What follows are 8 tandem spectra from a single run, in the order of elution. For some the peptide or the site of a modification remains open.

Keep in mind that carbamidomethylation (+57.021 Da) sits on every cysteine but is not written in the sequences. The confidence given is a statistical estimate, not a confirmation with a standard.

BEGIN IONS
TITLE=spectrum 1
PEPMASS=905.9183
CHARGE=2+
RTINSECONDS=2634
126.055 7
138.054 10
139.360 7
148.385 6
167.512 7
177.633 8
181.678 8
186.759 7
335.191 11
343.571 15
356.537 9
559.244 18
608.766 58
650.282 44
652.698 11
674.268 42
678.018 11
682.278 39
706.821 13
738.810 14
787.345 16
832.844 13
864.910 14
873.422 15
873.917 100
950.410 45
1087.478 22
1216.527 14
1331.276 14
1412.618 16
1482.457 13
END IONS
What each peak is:
| m/z | ion |
|---|---|
| 335.191 | y(3) |
| 559.244 | b(5) |
| 608.766 | b(10)++ |
| 674.268 | b(6) |
| 682.278 | b(11)++ |
| 738.810 | b(12)++ |
| 787.345 | b(7) |
| 832.844 | b(14)++ |
| 873.917 | precursor-CH4SO++ |
| 950.410 | b(8) |
| 1087.478 | b(9) |
| 1216.527 | b(10) |
Best candidate: TREGN(+0.98)DLYHEM(+15.99)ITSK, probability 95%
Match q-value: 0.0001 | Precursor neutral mass: 1809.822 Da | Order not shown by the fragments: T1-N5, T13-S14

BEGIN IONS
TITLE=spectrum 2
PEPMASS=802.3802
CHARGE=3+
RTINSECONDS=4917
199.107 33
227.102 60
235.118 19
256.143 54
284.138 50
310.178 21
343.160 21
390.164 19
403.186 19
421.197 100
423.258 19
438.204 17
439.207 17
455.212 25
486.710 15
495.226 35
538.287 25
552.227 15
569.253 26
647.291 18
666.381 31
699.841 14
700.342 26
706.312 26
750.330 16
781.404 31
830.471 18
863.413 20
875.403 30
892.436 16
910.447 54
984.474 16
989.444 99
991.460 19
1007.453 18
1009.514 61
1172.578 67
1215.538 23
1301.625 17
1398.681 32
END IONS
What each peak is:
| m/z | ion |
|---|---|
| 199.107 | PE-CO internal |
| 227.102 | PE internal |
| 235.118 | HP internal |
| 284.138 | b(2)-H2O |
| 310.178 | y(2) |
| 343.160 | IDN internal |
| 390.164 | PEY internal |
| 421.197 | b(3)-H2O |
| 423.258 | y(3) |
| 438.204 | b(7)-H2O++ |
| 439.207 | b(3) |
| 455.212 | PEID internal |
| 495.226 | b(8)-H2O++ |
| 538.287 | y(4) |
| 569.253 | PEIDN internal |
| 647.291 | b(5)-H2O |
| 666.381 | y(5) |
| 699.841 | y(11)++ |
| 781.404 | y(6) |
| 875.403 | b(7)-H2O |
| 892.436 | y(7)-H2O |
| 910.447 | y(7) |
| 989.444 | b(8)-H2O |
| 1007.453 | b(8) |
| 1009.514 | y(8) |
| 1172.578 | y(9) |
| 1215.538 | b(10)-H2O |
| 1301.625 | y(10) |
| 1398.681 | y(11) |
Best candidate: W(+15.99)VHPEIDNPEYVEDKDLYK, probability 65% / WVH(+15.99)PEIDNPEYVEDKDLYK, probability 10% / something unlisted, probability 25%
Precursor neutral mass: 2404.119 Da

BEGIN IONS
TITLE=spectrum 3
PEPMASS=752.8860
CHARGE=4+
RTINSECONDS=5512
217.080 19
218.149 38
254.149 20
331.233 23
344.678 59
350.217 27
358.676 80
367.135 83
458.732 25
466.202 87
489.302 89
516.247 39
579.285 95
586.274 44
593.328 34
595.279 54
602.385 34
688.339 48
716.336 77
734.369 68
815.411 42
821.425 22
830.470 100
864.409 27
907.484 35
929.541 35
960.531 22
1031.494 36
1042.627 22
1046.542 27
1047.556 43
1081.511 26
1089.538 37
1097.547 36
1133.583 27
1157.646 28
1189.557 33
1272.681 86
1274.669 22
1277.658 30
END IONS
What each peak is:
| m/z | ion |
|---|---|
| 217.080 | TD internal |
| 218.149 | y(2) |
| 331.233 | y(3) |
| 350.217 | HVL internal |
| 358.676 | b(6)++ |
| 367.135 | b(3) |
| 458.732 | b(8)++ |
| 466.202 | b(4) |
| 489.302 | y(5) |
| 516.247 | b(9)++ |
| 579.285 | b(5) |
| 586.274 | b(11)-H2O++ |
| 595.279 | b(11)++ |
| 602.385 | y(6) |
| 716.336 | b(6) |
| 815.411 | b(7) |
| 830.470 | y(8) |
| 929.541 | y(9) |
| 1031.494 | b(9) |
| 1042.627 | y(10) |
| 1046.542 | y(20)++ |
| 1089.538 | b(20)++ |
| 1157.646 | y(11) |
| 1189.557 | b(11) |
| 1272.681 | y(12) |
Best candidate: DNHVLHVTDTGIGM(+15.99)TKN(+0.98)DLVNNLGTIAK selected as M+1, probability 85% / something unlisted, probability 15%
Protein: HSP90B (MEDL_30204, A0A8S3S5L7) | Precursor neutral mass: 3007.515 Da (M+1 peak) | Order not shown by the fragments: D1-H3, T10-G11, I12-K16, G24-T25, A27-K28

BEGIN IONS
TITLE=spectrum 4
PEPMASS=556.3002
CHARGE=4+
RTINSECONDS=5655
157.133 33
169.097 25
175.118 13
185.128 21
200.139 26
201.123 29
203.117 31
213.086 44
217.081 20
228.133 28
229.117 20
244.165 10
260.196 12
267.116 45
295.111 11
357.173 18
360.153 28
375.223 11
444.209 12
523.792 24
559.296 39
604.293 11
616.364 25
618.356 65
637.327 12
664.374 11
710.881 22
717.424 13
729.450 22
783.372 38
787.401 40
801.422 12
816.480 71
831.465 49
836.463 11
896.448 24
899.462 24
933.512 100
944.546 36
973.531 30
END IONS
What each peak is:
| m/z | ion |
|---|---|
| 157.133 | a(2) |
| 185.128 | b(2) |
| 360.153 | FPD internal |
| 375.223 | y(3) |
| 559.296 | PPQHV internal |
| 637.327 | b(7)-NH3 |
| 710.881 | y(12)++ |
| 801.422 | b(8) |
| 836.463 | y(7) |
| 933.512 | y(8) |
Best candidate: ALNLGQGFPDFKPPQHVIDK selected as M+1, probability 90%
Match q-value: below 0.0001 | Protein: CCBL (MEDL_44220, A0A8S3TCC6) | Precursor neutral mass: 2221.172 Da (M+1 peak) | Order not shown by the fragments: A1-L2, N3-F8, P9-K12, P14-V17, I18-K20

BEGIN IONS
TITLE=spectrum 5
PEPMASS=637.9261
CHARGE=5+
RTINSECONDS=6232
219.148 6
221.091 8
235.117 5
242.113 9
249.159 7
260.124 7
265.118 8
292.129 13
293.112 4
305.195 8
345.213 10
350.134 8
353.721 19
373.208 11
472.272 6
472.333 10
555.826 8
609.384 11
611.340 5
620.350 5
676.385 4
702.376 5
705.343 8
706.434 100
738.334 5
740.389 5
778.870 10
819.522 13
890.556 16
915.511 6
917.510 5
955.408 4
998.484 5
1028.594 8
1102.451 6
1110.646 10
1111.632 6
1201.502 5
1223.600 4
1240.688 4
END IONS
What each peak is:
| m/z | ion |
|---|---|
| 221.091 | GY internal |
| 235.117 | PH internal |
| 242.113 | b(3)-H2O |
| 260.124 | b(3) |
| 265.118 | YE-CO internal |
| 292.129 | GYA internal |
| 293.112 | YE internal |
| 305.195 | y(5)++ |
| 345.213 | y(6)-NH3++ |
| 350.134 | YEG internal |
| 353.721 | y(6)++ |
| 373.208 | b(4) |
| 472.272 | b(5) |
| 555.826 | y(10)++ |
| 609.384 | y(5) |
| 611.340 | y(11)-H2O++ |
| 620.350 | y(11)++ |
| 706.434 | y(6) |
| 819.522 | y(7) |
| 890.556 | y(8) |
| 1110.646 | y(10) |
Best candidate: TTGIVM(+15.99)DSGDGVSHTVPIYEGYALPHAILR, probability 35% / something unlisted, probability 65%
Precursor neutral mass: 3184.594 Da

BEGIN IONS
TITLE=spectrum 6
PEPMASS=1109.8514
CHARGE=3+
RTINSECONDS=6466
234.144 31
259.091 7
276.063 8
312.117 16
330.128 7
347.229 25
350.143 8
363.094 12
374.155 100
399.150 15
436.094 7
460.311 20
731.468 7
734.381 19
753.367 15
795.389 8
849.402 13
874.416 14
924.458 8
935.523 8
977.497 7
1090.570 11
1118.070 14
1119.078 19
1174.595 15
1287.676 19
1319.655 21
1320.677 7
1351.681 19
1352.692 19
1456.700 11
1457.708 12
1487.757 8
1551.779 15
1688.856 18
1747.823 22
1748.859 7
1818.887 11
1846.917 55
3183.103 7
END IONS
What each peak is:
| m/z | ion |
|---|---|
| 234.144 | y(2) |
| 312.117 | b(3)-H2O |
| 330.128 | b(3) |
| 347.229 | y(3) |
| 363.094 | SCD internal |
| 399.150 | b(4)-H2O |
| 436.094 | CDC internal |
| 460.311 | y(4) |
| 731.468 | y(7) |
| 935.523 | y(9) |
| 1118.070 | y(23)++ |
| 1351.681 | y(15) |
| 1352.692 | y(15) 13C |
| 1688.856 | y(18) |
Best candidate: EAESCDCLQGFQLTHSLGGGTGSGM(+15.99)GTLLISK, probability 90%
Precursor neutral mass: 3326.532 Da | Order not shown by the fragments: E1-E3, S4-Q9, G10-T14, H15-L17, G18-S23, G24-M25, G26-L28, S31-K32

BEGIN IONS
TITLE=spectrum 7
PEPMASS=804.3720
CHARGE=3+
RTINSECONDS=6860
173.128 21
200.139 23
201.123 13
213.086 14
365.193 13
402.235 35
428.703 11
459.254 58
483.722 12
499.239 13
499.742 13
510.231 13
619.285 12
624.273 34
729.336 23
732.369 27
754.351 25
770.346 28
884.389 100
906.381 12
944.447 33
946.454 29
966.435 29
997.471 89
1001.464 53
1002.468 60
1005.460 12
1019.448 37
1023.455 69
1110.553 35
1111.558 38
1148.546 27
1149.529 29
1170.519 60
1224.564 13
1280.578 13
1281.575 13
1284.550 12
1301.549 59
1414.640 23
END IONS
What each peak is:
| m/z | ion |
|---|---|
| 200.139 | a(2) |
| 365.193 | b(3) |
| 402.235 | y(4) |
| 459.254 | y(5) |
| 483.722 | y(9)++ |
| 499.239 | b(9)++ |
| 499.742 | b(9)++ 13C |
| 619.285 | y(6) |
| 624.273 | b(6) |
| 732.369 | y(7) |
| 884.389 | b(8) |
| 966.435 | y(9) |
| 997.471 | b(9) |
| 1023.455 | y(10) |
| 1110.553 | b(10) |
| 1111.558 | b(10) 13C |
| 1170.519 | y(11) |
| 1224.564 | b(11)-NH3 |
| 1301.549 | y(12) |
| 1414.640 | y(13) |
Best candidate: NLHGDSPYLIMFGPDICGPGTK, carrying a sodium ion in place of a proton (+21.982 Da) at an undetermined site, probability 90%
Precursor neutral mass: 2410.094 Da

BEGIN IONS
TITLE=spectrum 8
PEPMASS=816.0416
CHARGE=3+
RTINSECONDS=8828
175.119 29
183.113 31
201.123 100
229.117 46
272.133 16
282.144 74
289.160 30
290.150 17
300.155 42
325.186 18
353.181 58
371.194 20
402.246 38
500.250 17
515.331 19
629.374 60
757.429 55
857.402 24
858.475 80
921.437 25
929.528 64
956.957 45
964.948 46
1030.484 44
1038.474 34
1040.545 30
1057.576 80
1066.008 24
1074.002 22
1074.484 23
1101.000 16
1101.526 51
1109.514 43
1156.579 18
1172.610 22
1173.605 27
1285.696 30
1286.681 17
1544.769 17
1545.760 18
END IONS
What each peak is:
| m/z | ion |
|---|---|
| 175.119 | y(1) |
| 201.123 | a(2) |
| 229.117 | b(2) |
| 272.133 | y(2)-NH3 |
| 282.144 | b(3)-H2O |
| 289.160 | y(2) |
| 290.150 | AAF internal |
| 300.155 | b(3) |
| 353.181 | b(4)-H2O |
| 371.194 | b(4) |
| 402.246 | y(3) |
| 500.250 | b(5)-H2O |
| 515.331 | y(4) |
| 629.374 | y(5) |
| 757.429 | y(6) |
| 858.475 | y(7) |
| 921.437 | b(9) |
| 929.528 | y(8) |
| 964.948 | y(17)++ |
| 1038.474 | y(18)++ |
| 1040.545 | y(9)-NH3 |
| 1057.576 | y(9) |
| 1074.002 | y(19)++ |
| 1101.000 | y(20)-NH3++ |
| 1109.514 | y(20)++ |
| 1172.610 | y(10) |
| 1173.605 | y(10) 13C |
| 1285.696 | y(11) |
Best candidate: EVAAFAQFGSDLDQATQNLLNR with a calcium ion in place of two protons (+37.947 Da); the site is not settled, probability 90%
Precursor neutral mass: 2445.103 Da

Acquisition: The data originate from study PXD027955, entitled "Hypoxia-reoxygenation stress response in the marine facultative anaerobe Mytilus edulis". Biological source: Mytilus edulis. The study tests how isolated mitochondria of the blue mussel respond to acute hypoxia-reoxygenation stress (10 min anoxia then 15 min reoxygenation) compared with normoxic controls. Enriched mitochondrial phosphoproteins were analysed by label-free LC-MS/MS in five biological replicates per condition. Sample conditions: material: digestive gland mitochondria; extract: phosphoprotein enrichment; treatment: normoxic control. The protein sample was treated with trypsin for digestion. Spectra from Q Exactive.